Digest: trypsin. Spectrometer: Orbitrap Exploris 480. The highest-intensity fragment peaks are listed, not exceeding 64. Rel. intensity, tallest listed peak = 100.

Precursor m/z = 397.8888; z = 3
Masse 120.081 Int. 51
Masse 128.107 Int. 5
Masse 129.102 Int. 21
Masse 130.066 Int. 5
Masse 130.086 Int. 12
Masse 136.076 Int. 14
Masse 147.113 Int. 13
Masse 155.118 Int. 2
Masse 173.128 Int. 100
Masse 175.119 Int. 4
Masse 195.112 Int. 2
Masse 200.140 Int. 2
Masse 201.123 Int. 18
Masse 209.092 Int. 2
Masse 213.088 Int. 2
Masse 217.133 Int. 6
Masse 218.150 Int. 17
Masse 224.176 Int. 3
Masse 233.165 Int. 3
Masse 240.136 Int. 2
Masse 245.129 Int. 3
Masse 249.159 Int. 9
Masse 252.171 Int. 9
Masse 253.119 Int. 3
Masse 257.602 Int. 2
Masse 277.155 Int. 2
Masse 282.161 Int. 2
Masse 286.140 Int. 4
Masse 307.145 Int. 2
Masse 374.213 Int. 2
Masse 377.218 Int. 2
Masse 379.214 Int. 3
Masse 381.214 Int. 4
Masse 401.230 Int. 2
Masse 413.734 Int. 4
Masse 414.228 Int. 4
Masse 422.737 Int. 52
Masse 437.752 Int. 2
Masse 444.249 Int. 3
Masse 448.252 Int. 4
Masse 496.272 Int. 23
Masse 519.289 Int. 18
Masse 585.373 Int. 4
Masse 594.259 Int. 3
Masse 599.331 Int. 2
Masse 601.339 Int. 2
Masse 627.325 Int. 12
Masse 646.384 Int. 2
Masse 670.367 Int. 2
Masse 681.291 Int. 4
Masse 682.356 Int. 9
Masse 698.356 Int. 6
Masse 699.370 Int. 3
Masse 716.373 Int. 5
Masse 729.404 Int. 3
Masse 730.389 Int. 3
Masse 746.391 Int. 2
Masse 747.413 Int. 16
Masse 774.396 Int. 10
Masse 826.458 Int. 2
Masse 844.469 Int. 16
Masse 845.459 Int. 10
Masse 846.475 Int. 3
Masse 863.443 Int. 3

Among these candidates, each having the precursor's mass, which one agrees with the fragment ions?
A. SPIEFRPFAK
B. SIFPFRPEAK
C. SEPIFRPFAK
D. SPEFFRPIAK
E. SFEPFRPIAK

Best fit: B
b and y ions matched in the spectrum: 4 for A, 10 for B, 4 for C, 2 for D and 2 for E.

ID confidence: 99%
Peak labels: imm F = 120.081, y1-18 = 129.102, y1-17 = 130.086, y1 = 147.113, a2 = 173.128, y2-18 = 200.140, b2 = 201.123, internal-FP-28 = 217.133, y2 = 218.150, internal-FP = 245.129, y7^3 = 282.161, y6^2 = 374.213, internal-PFR = 401.230, y7-18^2 = 413.734, b7-18^2 = 414.228, y7^2 = 422.737, y4 = 444.249, y8^2 = 496.272, internal-PFRPE = 627.325, y6-18 = 729.404, y6-17 = 730.389, y6 = 747.413, y7-18 = 826.458, y7 = 844.469, b7 = 845.459